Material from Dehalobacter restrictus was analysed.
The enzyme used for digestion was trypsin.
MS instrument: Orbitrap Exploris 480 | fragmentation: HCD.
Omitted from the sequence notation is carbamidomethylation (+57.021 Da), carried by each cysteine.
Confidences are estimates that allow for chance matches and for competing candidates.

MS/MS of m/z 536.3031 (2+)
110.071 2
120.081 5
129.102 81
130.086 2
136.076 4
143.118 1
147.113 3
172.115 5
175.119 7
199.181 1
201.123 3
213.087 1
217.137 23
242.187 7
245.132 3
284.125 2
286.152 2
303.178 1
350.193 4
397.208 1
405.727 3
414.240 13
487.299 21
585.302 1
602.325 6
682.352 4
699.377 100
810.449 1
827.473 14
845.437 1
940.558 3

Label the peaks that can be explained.
y1 = 175.12, int(PD) = 213.09, a2 = 217.14, int(LK) = 242.19, b2 = 245.13, int(PDA) = 284.13, y2-17 = 286.15, y2 = 303.18, y6^2+ = 350.19, int(PDAI) = 397.21, y7-17^2+ = 405.73, y7^2+ = 414.24, y4 = 487.30, b5 = 585.30, y5 = 602.33, y6-17 = 682.35, y6 = 699.38, y7-17 = 810.45, y7 = 827.47, y8 = 940.56

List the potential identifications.
* MLKPDAIQR	0.99

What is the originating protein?
Nucleoside diphosphate kinase (ndk, A0A857DFB3), residues 7 to 15.

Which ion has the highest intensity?
The ion y6 accounts for m/z 699.377: the last 6 residues (PDAIQR), charge 1+.